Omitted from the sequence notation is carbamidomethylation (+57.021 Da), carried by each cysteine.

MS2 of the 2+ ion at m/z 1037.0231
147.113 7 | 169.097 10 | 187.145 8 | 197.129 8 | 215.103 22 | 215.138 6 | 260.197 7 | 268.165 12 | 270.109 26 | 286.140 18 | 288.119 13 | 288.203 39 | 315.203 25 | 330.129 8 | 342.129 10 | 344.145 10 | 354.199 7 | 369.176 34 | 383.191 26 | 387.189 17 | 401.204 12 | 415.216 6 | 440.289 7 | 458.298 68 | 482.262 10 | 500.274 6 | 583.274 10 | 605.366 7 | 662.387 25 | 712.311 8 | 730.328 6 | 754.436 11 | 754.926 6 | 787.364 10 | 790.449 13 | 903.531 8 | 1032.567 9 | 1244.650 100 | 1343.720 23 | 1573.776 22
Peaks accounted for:
147.113	y1
260.197	y2
458.298	y4
605.366	y5
662.387	y6
790.449	y7
903.531	y8
1032.567	y9
1244.650	y11
1343.720	y12
1573.776	y14
215.103	b2
286.140	b3
387.189	b4
500.274	b5
730.328	b7
440.289	y4-H2O
369.176	b4-H2O
482.262	b5-H2O
712.311	b7-H2O
187.145	int TL-CO
197.129	int VP
215.138	int TL
270.109	int DAT-H2O
288.119	int DAT
330.129	int N[+0.9840]DV
342.129	int PDE
344.145	int LN[+0.9840]D
401.204	int DATL
583.274	int PDEIQ
Best hit: VDATLN[+0.9840]DVPDEIQGFPTIK (probable, 95%)
Modifications: deamidation on N6; Formula: C92H145N21O33; Theoretical neutral mass: 2072.0314 Da; Precursor error: +0.1 ppm; Share of listed intensity explained: 78%; Bonds covered: 14 of 18; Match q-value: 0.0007; Order taken from the database: V1-D2, N6-D7, P9-D10, P16-T17

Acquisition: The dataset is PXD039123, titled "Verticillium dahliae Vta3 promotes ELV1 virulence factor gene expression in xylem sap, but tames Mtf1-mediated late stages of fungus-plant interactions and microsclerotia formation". In terms of species, the sample is from Verticillium dahliae JR2. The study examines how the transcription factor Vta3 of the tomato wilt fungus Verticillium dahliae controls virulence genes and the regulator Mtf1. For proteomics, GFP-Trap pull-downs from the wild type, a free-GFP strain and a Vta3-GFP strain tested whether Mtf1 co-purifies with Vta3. Experimental condition: strain: JR2; material: mycelium; medium: potato dextrose medium; time: 5 days growth; extract: GFP-Trap pull-down eluate. Proteolytic enzyme: trypsin. Acquisition instrument: Q Exactive HF. Charge deconvolution was applied to those fragments whose charge was readable.